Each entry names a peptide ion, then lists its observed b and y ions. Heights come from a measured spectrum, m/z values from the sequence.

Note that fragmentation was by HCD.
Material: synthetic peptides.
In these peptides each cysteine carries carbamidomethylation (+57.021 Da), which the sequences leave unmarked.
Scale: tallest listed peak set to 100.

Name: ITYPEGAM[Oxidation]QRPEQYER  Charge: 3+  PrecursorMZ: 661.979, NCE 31
175.12 12 y(1)
215.14 18 b(2)
553.27 3 y(8)^2
595.28 6 y(4)
626.79 2 y(9)^2
630.81 1 b(11)^2
690.82 33 y(11)^2
724.33 4 y(5)
755.34 28 y(12)^2
803.87 100 y(13)^2
821.38 8 y(6)
885.40 29 y(14)^2
935.92 13 y(15)^2

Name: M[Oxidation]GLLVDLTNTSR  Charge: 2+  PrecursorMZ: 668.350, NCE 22
175.12 2 y(1)
205.06 21 b(2)
262.15 4 y(2)
318.15 97 b(3)
363.20 5 y(3)
431.23 46 b(4)
477.24 11 y(4)
530.30 42 b(5)
566.32 3 y(10)^2
578.29 23 y(5)
645.33 10 b(6)
691.37 18 y(6)
758.41 7 b(7)
806.40 100 y(7)
859.46 3 b(8)
905.47 83 y(8)
973.50 1 b(9)
1018.55 80 y(9)
1074.55 1 b(10)
1131.64 6 y(10)
1188.66 3 y(11)

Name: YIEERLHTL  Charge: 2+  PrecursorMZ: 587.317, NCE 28
132.10 2 y(1)
233.15 32 y(2)
277.15 23 b(2)
370.21 9 y(3)
449.24 12 y(7)^2
471.25 36 b(7)^2
505.79 14 y(8)^2
521.77 43 b(8)^2
535.24 3 b(4)
639.39 5 y(5)
691.34 7 b(5)
768.44 15 y(6)
804.43 18 b(6)
897.48 100 y(7)
941.48 33 b(7)
1010.56 15 y(8)

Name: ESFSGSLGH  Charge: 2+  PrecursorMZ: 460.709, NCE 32
156.08 90 y(1)
207.11 40 y(4)^2
213.10 91 y(2)
217.08 15 b(2)
326.18 25 y(3)
352.67 3 y(7)^2
413.21 24 y(4)
470.24 70 y(5)
557.27 100 y(6)
704.34 23 y(7)
791.37 5 y(8)

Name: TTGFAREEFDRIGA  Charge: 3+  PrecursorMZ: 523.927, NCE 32
147.08 1 y(2)
203.10 8 b(2)
416.26 5 y(4)
531.29 1 y(5)
546.78 2 y(9)^2
582.29 8 y(10)^2
655.83 12 y(11)^2
678.36 3 y(6)
684.34 100 y(12)^2
734.86 22 y(13)^2
936.44 1 y(8)

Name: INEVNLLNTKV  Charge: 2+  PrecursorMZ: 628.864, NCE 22
118.09 7 y(1)
228.13 82 b(2)
246.18 22 y(2)
347.23 25 y(3)
357.18 79 b(3)
456.25 39 b(4)
461.27 59 y(4)
515.30 5 y(9)^2
570.29 26 b(5)
572.32 25 y(10)^2
574.36 46 y(5)
683.37 27 b(6)
687.44 24 y(6)
796.46 20 b(7)
801.48 100 y(7)
900.55 54 y(8)
910.50 10 b(8)
1011.55 18 b(9)
1029.59 79 y(9)
1143.64 35 y(10)

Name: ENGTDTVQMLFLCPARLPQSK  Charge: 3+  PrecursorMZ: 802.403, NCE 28
147.11 11 y(1)
234.14 11 y(2)
244.09 22 b(2)
448.77 17 y(8)^2
459.26 28 y(4)
528.78 17 y(9)^2
572.34 6 y(5)
585.33 11 y(10)^2
658.86 39 y(11)^2
715.40 39 y(12)^2
780.92 56 y(13)^2
844.95 100 y(14)^2
894.49 44 y(15)^2
896.53 28 y(8)
945.01 44 y(16)^2
1002.52 50 y(17)^2
1053.05 11 y(18)^2
1056.56 22 y(9)
1081.56 39 y(19)^2
1169.65 11 y(10)
1316.71 17 y(11)

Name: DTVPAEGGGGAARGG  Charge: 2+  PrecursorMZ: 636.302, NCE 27
217.08 6 b(2)
316.15 2 b(3)
478.73 100 y(12)^2
528.27 8 y(13)^2
545.28 1 y(7)
602.30 2 y(8)
659.32 10 y(9)
788.36 6 y(10)
859.40 4 y(11)
956.45 32 y(12)